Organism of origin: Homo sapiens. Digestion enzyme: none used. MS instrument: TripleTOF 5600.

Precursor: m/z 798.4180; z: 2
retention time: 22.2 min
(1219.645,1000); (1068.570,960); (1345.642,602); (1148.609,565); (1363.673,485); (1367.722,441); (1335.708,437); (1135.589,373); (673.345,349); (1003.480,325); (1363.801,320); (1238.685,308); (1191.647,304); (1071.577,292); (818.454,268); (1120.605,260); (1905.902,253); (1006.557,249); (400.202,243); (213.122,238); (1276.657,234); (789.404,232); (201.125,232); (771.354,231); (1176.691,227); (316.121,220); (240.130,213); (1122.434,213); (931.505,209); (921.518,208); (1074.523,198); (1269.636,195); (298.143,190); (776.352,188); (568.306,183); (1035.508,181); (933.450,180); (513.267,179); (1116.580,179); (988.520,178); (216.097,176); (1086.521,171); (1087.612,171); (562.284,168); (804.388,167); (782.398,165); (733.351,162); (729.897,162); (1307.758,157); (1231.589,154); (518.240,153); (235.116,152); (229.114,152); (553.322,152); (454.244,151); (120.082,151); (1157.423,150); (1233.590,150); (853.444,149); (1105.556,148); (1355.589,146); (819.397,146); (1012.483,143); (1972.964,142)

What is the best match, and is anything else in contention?
VEEGLYSRTLAGSIT (secure)

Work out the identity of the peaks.
y10: 1068.57
y12 +GL: 1238.69
y13 +E: 1367.72
b2 +VE: 229.11
b9: 1035.51
b10 +L: 1148.61
b11 +A: 1219.65
b12 +G: 1276.66
b13 +S: 1363.67
b13-18^2+: 673.35
b14-18^2+: 729.90
a2: 201.13
a10: 1120.61
a11: 1191.65
p-18^2+: 789.40
int(AGS): 216.10